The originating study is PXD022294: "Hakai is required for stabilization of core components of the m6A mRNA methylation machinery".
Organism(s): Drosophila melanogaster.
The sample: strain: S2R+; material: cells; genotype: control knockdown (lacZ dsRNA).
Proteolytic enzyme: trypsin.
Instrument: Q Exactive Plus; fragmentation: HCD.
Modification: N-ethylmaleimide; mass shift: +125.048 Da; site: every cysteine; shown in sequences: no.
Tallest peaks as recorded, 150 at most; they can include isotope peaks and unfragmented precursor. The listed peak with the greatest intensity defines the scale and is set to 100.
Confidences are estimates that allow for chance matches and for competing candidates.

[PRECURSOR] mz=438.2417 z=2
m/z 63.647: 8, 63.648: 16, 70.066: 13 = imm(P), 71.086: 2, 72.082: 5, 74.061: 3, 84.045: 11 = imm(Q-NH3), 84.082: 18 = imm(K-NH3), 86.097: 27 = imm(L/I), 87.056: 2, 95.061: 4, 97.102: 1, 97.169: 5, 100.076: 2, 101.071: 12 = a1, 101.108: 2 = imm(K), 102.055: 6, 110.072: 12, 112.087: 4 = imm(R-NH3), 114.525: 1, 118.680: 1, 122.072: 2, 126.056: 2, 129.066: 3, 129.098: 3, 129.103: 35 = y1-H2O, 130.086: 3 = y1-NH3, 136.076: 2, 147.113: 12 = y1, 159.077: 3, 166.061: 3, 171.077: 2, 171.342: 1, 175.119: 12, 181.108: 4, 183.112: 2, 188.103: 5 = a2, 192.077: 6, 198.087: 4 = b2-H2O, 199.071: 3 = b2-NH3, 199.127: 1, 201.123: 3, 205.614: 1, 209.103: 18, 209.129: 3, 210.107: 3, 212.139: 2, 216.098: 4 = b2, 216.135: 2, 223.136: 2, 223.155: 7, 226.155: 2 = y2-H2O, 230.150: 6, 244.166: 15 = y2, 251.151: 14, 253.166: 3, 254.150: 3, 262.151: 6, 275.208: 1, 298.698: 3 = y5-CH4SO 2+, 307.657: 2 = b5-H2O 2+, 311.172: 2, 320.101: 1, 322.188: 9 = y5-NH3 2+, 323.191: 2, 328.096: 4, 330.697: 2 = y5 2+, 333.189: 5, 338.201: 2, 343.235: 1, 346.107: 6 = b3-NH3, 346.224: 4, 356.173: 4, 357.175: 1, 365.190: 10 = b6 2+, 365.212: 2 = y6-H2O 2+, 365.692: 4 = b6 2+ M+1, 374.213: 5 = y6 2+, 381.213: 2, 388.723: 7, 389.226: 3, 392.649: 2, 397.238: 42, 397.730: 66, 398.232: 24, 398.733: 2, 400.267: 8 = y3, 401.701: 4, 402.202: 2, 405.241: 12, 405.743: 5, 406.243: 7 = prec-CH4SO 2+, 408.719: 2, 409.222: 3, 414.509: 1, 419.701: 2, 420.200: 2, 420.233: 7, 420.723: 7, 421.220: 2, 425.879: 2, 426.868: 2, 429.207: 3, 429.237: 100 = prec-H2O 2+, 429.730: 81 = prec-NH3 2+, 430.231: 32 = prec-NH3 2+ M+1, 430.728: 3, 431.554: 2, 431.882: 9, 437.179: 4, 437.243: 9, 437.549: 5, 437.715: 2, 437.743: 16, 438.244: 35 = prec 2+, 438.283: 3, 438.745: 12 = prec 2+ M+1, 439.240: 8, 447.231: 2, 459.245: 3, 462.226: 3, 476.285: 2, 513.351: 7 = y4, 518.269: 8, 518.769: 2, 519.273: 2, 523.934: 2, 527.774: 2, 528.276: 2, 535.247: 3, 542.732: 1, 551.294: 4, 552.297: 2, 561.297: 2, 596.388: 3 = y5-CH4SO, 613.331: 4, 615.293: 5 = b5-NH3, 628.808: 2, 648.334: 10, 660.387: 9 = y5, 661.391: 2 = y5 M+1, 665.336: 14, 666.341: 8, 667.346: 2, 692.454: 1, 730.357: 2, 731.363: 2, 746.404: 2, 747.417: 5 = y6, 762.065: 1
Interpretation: QSM(+15.99)LRPK, firm
Modified residues: oxidation on M3 | Molecular formula: C36H66N12O11S | Theoretical neutral mass: 874.4695 Da | Share of listed intensity explained: 48% | Protein: N-terminal kinase-like protein (yata, Q9VAH7) | Position in protein: 769-775 | Organism: Drosophila melanogaster
Likely also present: AHFAGSQR (2+), giving 175.119 -> y1, 209.103 -> b2, 356.173 -> b3, 447.231 -> y4, 518.269 -> y5, 665.336 -> y6